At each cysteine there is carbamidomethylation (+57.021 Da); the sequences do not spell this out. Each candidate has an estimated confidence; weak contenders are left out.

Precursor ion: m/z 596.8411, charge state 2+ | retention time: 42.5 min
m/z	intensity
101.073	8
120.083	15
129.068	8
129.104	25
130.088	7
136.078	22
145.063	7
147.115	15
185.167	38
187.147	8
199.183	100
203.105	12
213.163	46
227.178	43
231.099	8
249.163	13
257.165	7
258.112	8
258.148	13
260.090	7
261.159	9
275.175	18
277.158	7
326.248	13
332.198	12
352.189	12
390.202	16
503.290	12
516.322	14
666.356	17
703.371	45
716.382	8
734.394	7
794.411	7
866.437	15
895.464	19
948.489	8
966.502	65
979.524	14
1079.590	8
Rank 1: IIATQYLDQK
Match probability: 99%
Could also be: nothing close
PTMs: none; Theoretical neutral mass: 1191.6499 Da; Mass error: +14.8 ppm; Bonds covered: 9 of 9; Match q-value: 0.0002; From protein: Pur operon repressor (purR, A0AAW9K063); Precursor neutral mass: 1191.668 Da; Order not fixed by the main ion series: none
Peak identities:
147.115: y1
275.175: y2
390.202: y3
503.290: y4
666.356: y5
794.411: y6
895.464: y7
966.502: y8
1079.590: y9
227.178: b2
129.104: y1-H2O
130.088: y1-NH3
257.165: y2-H2O
258.148: y2-NH3
948.489: y8-H2O
199.183: a2
249.163: int YL-CO
277.158: int YL
101.073: Imm-Q
136.078: Imm-Y

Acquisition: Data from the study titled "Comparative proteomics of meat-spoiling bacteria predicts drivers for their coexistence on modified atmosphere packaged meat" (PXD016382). Recorded for this sample: material: bacterial cells; medium: meat simulation medium; time: exponential growth phase. Digestion protease: trypsin. The measurements used Q Exactive HF-X as the mass spectrometer and HCD for fragmentation.